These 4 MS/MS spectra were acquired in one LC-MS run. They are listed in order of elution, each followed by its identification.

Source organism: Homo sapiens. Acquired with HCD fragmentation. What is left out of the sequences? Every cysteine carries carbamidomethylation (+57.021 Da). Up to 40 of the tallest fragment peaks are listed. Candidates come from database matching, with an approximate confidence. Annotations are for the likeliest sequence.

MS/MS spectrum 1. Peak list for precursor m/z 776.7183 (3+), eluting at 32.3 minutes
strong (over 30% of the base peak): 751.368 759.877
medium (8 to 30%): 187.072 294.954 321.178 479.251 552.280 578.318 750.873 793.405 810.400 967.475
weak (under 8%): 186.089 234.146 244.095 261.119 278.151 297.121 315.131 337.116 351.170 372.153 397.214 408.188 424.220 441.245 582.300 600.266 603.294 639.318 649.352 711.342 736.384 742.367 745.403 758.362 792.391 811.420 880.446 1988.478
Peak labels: 234.15 = y_2, 321.18 = y_3, 479.25 = y_5, 578.32 = y_6, 649.35 = y_7, 736.38 = y_8, 793.41 = y_9, 397.21 = y_9++, 880.45 = y_10, 967.48 = y_11, 711.34 = y_15++, 759.88 = y_16++, 187.07 = b_2, 244.10 = b_3, 372.15 = b_4, 600.27 = b_6, 810.40 = b_8, 603.29 = y_13-H2O++, 750.87 = y_16-H2O++, 751.37 = y_16-NH3++, 792.39 = b_8-H2O, 186.09 = int GQ, 297.12 = int EGQ-H2O, 315.13 = int EGQ, 424.22 = int PPTQ, 552.28 = int PPTQQ
Putative peptide: GEGQVEPLPPTQQSSGSAVGTSSK
P(correct): 0.99
Elemental formula: C96H158N28O39
Calculated mass: 2327.1241 Da
Precursor error: +3.9 ppm
Backbone bonds with an ion: 15 of 23
Protein: Prostacyclin receptor (PTGIR, P43119)
Measured neutral mass: 2327.133 Da
Stretches of unproven order: G1-E2, V5-E6, P7-L8, P10-Q13, G20-T21, S23-K24

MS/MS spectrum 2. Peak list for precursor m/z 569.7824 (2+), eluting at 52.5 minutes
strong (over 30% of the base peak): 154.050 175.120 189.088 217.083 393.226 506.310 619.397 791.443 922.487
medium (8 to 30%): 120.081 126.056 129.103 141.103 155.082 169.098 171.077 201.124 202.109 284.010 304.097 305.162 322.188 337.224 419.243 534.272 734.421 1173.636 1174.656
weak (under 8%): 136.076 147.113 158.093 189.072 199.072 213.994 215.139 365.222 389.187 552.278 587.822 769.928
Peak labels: 175.12 = y_1, 322.19 = y_2, 393.23 = y_3, 506.31 = y_4, 619.40 = y_5, 734.42 = y_6, 791.44 = y_7, 922.49 = y_8, 217.08 = b_2, 158.09 = y_1-NH3, 305.16 = y_2-NH3, 199.07 = b_2-H2O, 189.09 = a_2, 189.07 = int MG, 304.10 = int MGD, 120.08 = imm. F
Putative peptide: SEMGDLLAFR
P(correct): 0.99
Elemental formula: C49H79N13O16S
Calculated mass: 1137.5488 Da
Precursor error: +1.2 ppm
Backbone bonds with an ion: 8 of 9
Protein: Prostacyclin receptor (PTGIR, P43119)
Measured neutral mass: 1137.550 Da
Stretches of unproven order: S1-E2

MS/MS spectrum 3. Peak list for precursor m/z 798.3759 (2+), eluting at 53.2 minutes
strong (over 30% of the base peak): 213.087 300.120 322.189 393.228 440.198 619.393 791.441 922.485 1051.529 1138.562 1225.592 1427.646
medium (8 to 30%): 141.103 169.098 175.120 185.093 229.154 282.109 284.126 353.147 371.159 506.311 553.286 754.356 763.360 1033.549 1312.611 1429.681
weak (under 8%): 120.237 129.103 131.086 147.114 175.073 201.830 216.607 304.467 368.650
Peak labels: 175.12 = y_1, 322.19 = y_2, 393.23 = y_3, 506.31 = y_4, 619.39 = y_5, 791.44 = y_7, 922.49 = y_8, 1051.53 = y_9, 1138.56 = y_10, 1225.59 = y_11, 1312.61 = y_12, 1427.65 = y_13, 169.10 = b_2, 284.13 = b_3, 371.16 = b_4, 353.15 = b_4-H2O, 141.10 = a_2, 175.07 = int SS, 185.09 = int PD-CO, 213.09 = int PD, 282.11 = int PDS-H2O, 300.12 = int PDS
Putative peptide: APDSSSEMGDLLAFR
P(correct): 0.99
Elemental formula: C67H106N18O25S
Calculated mass: 1594.7297 Da
Precursor error: +4.7 ppm
Backbone bonds with an ion: 12 of 14
Protein: Prostacyclin receptor (PTGIR, P43119)
Measured neutral mass: 1594.737 Da
Stretches of unproven order: A1-P2, G9-D10

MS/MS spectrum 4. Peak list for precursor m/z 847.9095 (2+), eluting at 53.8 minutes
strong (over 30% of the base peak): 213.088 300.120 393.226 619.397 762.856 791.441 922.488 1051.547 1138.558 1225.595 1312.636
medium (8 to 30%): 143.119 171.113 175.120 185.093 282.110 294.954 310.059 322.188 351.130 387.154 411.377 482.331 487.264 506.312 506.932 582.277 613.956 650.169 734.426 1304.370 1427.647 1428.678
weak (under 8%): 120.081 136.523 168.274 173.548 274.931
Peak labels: 175.12 = y_1, 322.19 = y_2, 393.23 = y_3, 506.31 = y_4, 619.40 = y_5, 734.43 = y_6, 791.44 = y_7, 922.49 = y_8, 1138.56 = y_10, 1225.60 = y_11, 1312.64 = y_12, 1427.65 = y_13, 762.86 = y_14++, 171.11 = b_2, 143.12 = a_2, 185.09 = int PD-CO, 213.09 = int PD, 282.11 = int PDS-H2O, 300.12 = int PDS, 387.15 = int PDSS, 120.08 = imm. F
Putative peptide: VAPDSSSEMGDLLAFR
P(correct): 0.99
Elemental formula: C72H115N19O26S
Calculated mass: 1693.7981 Da
Precursor error: +3.7 ppm
Backbone bonds with an ion: 13 of 15
Protein: Prostacyclin receptor (PTGIR, P43119)
Measured neutral mass: 1693.804 Da
Stretches of unproven order: V1-A2, S7-E8